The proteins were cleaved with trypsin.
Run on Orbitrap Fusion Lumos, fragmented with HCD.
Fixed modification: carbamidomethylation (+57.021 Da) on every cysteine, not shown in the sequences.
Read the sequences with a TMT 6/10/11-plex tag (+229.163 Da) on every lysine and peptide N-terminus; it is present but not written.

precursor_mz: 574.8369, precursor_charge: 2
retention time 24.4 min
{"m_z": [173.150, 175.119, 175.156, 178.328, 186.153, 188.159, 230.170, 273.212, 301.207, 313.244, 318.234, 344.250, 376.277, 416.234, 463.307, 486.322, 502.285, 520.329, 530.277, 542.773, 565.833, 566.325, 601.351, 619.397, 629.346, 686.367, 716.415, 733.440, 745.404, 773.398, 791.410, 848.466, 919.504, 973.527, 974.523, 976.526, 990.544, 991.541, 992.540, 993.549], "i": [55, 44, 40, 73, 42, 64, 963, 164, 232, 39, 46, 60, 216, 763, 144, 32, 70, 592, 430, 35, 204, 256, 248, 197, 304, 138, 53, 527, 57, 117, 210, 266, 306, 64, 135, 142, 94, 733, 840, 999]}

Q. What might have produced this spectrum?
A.
- ADNVGSK (prob. 0.99)

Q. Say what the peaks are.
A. 376.277 -> y1, 463.307 -> y2, 520.329 -> y3, 619.397 -> y4, 733.440 -> y5, 848.466 -> y6, 301.207 -> b1, 416.234 -> b2, 530.277 -> b3, 629.346 -> b4, 686.367 -> b5, 773.398 -> b6, 716.415 -> y5-NH3, 273.212 -> a1, 502.285 -> a3, 601.351 -> a4, 745.404 -> a6, 565.833 -> prec-H2O^2, 566.325 -> prec-NH3^2, 230.170 -> intact tag

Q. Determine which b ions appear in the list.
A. b1, b2, b3, b4, b5 and b6.

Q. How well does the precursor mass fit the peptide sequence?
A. The expected m/z is 574.8374, making the error -0.9 ppm.